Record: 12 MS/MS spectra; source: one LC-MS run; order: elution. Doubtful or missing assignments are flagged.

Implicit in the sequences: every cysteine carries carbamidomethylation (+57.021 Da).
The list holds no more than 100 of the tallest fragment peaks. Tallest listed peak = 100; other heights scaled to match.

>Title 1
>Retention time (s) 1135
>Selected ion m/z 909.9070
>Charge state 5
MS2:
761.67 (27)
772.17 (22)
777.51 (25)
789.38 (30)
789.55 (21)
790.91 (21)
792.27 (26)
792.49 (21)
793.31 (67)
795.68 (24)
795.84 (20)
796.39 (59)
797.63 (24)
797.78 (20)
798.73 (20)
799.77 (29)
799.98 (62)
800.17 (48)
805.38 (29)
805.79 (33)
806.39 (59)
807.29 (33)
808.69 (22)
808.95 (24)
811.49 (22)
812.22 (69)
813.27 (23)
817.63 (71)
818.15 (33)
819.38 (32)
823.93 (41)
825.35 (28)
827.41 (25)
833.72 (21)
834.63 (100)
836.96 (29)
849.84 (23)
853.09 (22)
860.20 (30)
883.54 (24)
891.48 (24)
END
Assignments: none
Peptide: no peptide assigned
Precursor neutral mass: 4544.499 Da

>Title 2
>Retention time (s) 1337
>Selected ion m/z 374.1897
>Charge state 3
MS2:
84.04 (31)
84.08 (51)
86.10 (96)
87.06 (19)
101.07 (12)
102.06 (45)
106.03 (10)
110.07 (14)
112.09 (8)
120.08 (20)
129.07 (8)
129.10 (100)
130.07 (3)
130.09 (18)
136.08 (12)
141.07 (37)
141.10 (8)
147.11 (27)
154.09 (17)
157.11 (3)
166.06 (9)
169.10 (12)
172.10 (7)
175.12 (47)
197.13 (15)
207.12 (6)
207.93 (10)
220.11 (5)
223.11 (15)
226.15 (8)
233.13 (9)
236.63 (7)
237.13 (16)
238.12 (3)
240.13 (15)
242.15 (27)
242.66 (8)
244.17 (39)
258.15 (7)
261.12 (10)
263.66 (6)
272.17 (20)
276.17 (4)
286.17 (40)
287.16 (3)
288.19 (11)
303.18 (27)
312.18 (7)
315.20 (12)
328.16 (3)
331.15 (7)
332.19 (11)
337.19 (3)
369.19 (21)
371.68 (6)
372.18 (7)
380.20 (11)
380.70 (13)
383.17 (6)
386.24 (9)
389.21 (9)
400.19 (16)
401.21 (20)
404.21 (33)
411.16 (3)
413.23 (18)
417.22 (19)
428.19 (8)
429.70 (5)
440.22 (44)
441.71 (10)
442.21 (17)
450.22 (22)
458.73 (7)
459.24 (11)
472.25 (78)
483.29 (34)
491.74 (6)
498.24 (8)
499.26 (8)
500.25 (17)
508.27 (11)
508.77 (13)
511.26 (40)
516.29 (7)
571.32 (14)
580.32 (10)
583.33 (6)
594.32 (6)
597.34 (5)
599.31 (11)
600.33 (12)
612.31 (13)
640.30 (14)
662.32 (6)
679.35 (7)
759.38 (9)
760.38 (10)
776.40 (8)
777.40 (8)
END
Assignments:
* 147.11 = y_1 +K
* 244.17 = y_2 +P
* 315.20 = y_3 +A
* 129.10 = y_1-18
* 130.09 = y_1-17
* 226.15 = y_2-18
* 197.13 = b_2-64
* 429.70 = b_8-18^2
* 233.13 = a_2
* 84.08 = Imm-K-17
* 86.10 = Imm-L/I
* 112.09 = Imm-R-17
Peptide: M(ox)IDARSDAPK isolated at M+1
Assignment confidence: uncertain
Other possibilities: M(ox)LMTRAEPR (outside chance)
More than one sequence is compatible with the scan.
Precursor neutral mass: 1119.547 Da (M+1 peak)

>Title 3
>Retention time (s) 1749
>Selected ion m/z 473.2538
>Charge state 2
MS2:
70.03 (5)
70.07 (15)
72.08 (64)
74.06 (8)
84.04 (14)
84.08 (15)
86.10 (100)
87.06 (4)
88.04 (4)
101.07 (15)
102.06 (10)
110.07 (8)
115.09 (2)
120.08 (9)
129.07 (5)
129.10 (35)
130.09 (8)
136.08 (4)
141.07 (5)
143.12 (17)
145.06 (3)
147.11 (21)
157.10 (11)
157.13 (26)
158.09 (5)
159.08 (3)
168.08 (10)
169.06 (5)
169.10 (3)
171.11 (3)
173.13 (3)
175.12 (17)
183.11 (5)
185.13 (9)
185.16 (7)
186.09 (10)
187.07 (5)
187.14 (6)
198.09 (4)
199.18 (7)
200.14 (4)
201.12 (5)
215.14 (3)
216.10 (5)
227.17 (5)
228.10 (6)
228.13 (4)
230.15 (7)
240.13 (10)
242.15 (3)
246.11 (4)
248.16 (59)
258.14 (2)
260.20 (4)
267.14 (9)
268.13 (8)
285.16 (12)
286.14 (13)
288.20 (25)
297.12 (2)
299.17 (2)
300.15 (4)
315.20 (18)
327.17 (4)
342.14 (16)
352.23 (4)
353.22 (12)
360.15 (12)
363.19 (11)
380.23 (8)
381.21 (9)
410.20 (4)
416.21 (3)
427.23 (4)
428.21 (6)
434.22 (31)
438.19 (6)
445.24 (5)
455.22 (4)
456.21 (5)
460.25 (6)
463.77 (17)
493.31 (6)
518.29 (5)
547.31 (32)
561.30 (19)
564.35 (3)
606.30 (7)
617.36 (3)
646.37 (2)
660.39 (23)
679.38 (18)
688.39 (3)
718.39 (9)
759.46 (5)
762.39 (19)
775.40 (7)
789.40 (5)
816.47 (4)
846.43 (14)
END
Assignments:
* 175.12 = y_1 +R
* 288.20 = y_2 +L
* 460.25 = y_4 +GD
* 561.30 = y_5 +T
* 789.40 = y_7 +EV
* 846.43 = y_8 +G
* 157.10 = b_2 +VG
* 286.14 = b_3 +E
* 158.09 = y_1-17
* 268.13 = b_3-18
* 129.10 = a_2
* 258.14 = a_3
* 72.08 = Imm-V
* 74.06 = Imm-T
* 84.04 = Imm-E-18
* 86.10 = Imm-L/I
* 88.04 = Imm-D
* 102.06 = Imm-E
Peptide: VGEVTGDLR
Assignment confidence: probable
Precursor mass error: +0.4 ppm; Bonds covered: 7 of 8; Species: Amycolatopsis mediterranei; Precursor neutral mass: 944.493 Da
Probably co-isolated: QGVIIADTK, charge 2, m/z 472.78; its peaks: y_1 147.11, b_2 186.09, y_2 248.16, b_3 285.16, y_3 363.19, y_4 434.22, y_5 547.31, y_7 759.46

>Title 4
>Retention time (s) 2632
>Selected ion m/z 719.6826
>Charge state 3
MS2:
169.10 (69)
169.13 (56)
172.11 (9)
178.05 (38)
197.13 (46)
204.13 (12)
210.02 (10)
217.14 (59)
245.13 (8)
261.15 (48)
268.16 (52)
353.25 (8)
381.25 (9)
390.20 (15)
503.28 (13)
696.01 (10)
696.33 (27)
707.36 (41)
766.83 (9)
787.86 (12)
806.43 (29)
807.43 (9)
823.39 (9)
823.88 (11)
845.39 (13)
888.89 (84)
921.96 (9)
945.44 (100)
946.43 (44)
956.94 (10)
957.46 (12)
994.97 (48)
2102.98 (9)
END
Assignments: none
Peptide: none found
Precursor neutral mass: 2156.026 Da

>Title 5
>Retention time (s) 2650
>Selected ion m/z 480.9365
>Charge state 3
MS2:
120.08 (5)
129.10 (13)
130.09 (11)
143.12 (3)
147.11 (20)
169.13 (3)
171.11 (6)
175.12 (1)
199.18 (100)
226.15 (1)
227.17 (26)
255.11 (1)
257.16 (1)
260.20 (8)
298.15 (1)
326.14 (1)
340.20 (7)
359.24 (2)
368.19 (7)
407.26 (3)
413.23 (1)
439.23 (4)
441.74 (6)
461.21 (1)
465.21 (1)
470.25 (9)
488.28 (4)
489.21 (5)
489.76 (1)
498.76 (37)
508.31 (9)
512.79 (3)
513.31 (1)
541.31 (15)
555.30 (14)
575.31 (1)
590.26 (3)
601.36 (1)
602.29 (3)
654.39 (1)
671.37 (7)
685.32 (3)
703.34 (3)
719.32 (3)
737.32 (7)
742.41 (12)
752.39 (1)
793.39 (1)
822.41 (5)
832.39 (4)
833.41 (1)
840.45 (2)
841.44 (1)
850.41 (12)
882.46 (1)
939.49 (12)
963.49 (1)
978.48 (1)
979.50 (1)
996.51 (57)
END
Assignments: none
Peptide: none found
Precursor neutral mass: 1439.788 Da
Seems to contain ions of: SSRPLIGEIEALR, charge 3, m/z 480.94; its peaks: y_1 175.12, y_3 359.24, y_4 488.28, b_5 541.31, y_5 601.36, b_6 654.39, b_8 840.45

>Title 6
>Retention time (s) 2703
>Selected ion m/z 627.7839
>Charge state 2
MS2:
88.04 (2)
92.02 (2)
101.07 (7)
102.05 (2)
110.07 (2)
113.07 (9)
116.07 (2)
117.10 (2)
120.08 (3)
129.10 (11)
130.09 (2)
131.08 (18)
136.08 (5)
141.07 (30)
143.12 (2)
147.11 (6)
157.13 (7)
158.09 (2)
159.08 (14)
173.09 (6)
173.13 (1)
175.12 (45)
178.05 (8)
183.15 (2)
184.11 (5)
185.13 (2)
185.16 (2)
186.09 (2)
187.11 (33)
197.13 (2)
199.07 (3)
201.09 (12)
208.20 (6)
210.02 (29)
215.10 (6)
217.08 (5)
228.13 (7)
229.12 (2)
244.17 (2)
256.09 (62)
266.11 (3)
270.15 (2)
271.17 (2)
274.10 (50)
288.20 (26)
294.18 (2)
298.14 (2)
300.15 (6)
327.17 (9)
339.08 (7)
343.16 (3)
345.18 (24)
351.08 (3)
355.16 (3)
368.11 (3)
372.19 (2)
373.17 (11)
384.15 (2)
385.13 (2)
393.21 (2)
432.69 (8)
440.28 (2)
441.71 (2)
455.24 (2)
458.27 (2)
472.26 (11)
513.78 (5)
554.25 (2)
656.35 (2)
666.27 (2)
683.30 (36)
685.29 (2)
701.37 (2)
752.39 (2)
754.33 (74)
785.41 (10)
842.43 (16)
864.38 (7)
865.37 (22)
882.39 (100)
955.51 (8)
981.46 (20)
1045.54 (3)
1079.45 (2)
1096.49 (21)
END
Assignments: none
Peptide: no peptide assigned
Precursor neutral mass: 1253.553 Da

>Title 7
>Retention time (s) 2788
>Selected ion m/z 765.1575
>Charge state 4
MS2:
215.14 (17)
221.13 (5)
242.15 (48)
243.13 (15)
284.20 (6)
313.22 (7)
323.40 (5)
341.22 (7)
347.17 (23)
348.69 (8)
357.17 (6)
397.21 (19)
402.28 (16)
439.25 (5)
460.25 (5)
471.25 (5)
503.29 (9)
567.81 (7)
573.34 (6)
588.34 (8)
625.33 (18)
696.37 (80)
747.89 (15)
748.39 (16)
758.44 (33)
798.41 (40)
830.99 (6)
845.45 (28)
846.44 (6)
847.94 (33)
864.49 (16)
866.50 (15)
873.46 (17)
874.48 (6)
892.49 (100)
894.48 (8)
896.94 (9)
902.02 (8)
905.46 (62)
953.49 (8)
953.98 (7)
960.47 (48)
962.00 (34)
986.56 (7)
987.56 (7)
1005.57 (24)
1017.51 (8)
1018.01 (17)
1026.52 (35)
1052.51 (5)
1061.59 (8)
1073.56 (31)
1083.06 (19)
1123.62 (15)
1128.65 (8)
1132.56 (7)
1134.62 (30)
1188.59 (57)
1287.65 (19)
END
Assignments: none
Peptide: unknown
Precursor neutral mass: 3056.601 Da
Seems to contain ions of: RLPEEAPVIELDVTNQEHLDGLADKVR, charge 4, m/z 764.91; its peaks: y_3 402.28, y_5 588.34, b_6 696.37, b_8 892.49, y_9 986.56, b_9 1005.57, y_10 1123.62, b_10 1134.62

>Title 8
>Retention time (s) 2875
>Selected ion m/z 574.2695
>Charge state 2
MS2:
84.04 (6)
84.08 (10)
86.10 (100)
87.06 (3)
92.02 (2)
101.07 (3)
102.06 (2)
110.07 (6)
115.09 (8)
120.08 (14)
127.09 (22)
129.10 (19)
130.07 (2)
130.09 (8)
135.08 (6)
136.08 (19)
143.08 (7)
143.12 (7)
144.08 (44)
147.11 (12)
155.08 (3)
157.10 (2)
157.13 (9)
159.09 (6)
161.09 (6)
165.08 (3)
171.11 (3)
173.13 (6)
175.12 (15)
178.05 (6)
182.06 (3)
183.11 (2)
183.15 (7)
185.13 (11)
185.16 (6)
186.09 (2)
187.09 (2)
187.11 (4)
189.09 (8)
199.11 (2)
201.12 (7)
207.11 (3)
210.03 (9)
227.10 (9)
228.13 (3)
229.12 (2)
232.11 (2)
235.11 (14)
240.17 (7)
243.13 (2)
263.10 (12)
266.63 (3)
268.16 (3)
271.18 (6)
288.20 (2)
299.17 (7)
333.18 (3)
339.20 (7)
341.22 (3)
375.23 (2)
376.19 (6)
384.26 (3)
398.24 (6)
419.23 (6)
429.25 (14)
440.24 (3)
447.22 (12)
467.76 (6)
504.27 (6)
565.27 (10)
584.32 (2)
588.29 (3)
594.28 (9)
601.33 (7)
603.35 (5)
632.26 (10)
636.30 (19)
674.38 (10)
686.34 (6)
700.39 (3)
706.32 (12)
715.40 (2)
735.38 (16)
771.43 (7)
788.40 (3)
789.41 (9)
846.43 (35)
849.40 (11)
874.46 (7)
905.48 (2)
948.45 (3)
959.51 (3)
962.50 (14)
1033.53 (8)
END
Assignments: none
Peptide: no confident match
Precursor neutral mass: 1146.524 Da
Seems to contain ions of: IAGGLVAGGFER, charge 2, m/z 573.82; its peaks: y_1 175.12, b_2 185.13, b_4 299.17, y_5 565.27, y_7 735.38, y_9 905.48, y_10 962.50

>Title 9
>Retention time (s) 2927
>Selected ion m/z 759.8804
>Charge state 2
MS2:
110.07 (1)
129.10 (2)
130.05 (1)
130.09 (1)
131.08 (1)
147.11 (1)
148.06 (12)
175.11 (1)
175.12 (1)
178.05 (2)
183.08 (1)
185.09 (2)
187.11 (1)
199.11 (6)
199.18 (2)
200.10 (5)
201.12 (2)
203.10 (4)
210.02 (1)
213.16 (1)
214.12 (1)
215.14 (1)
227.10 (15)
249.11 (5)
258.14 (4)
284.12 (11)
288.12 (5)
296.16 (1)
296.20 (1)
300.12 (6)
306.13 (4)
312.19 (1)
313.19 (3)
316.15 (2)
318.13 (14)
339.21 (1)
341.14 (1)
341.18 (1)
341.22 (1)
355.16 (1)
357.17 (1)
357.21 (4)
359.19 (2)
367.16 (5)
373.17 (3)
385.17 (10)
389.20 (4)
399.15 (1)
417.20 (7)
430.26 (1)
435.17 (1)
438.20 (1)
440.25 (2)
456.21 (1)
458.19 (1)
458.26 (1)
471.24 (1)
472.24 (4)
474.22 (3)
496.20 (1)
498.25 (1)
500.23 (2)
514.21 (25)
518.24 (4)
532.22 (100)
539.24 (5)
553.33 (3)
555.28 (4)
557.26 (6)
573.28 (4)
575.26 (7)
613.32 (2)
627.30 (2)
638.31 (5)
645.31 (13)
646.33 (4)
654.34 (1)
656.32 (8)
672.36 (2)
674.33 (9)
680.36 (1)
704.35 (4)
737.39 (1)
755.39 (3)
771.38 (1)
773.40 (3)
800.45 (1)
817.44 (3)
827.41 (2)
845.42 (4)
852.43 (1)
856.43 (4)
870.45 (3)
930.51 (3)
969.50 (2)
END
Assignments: none
Peptide: unassigned
Precursor neutral mass: 1517.746 Da

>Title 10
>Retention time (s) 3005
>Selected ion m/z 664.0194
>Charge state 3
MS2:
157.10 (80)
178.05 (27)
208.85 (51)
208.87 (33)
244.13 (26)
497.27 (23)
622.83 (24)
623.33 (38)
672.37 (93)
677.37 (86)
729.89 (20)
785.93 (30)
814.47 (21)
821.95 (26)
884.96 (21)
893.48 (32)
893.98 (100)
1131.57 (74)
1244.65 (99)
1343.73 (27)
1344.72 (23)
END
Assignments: none
Peptide: no confident match
Precursor neutral mass: 1989.036 Da

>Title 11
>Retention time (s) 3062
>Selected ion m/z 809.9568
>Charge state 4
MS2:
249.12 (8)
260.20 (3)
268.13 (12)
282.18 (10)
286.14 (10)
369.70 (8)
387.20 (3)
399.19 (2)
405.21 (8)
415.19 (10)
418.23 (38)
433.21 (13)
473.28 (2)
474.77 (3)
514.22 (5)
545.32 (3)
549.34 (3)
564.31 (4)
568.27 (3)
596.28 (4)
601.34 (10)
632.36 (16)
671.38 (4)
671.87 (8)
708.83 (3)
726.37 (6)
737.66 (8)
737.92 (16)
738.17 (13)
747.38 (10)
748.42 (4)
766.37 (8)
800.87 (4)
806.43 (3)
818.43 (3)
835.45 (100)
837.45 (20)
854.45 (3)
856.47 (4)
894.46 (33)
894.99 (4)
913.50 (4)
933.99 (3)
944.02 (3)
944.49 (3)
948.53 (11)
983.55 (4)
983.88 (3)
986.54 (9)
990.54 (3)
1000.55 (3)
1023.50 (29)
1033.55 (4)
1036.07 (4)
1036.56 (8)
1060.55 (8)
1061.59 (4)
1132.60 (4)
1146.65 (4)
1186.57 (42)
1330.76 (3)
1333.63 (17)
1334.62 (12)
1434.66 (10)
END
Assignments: none
Peptide: unassigned
Precursor neutral mass: 3235.798 Da

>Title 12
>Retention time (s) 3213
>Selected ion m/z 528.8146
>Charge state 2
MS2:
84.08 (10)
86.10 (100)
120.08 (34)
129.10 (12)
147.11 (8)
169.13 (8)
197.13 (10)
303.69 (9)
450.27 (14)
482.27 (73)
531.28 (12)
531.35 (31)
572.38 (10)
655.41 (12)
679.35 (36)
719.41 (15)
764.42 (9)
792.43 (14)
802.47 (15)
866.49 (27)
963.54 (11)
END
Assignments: none
Peptide: no confident match
Precursor neutral mass: 1055.615 Da

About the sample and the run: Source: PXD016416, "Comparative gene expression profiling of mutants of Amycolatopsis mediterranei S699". Organism(s): Amycolatopsis mediterranei S699. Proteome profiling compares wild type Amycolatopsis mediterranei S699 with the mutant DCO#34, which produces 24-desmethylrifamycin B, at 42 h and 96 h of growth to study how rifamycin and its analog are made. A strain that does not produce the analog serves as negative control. Conditions of this sample: material: cells. Protease used: trypsin. Instrument used: Q Exactive.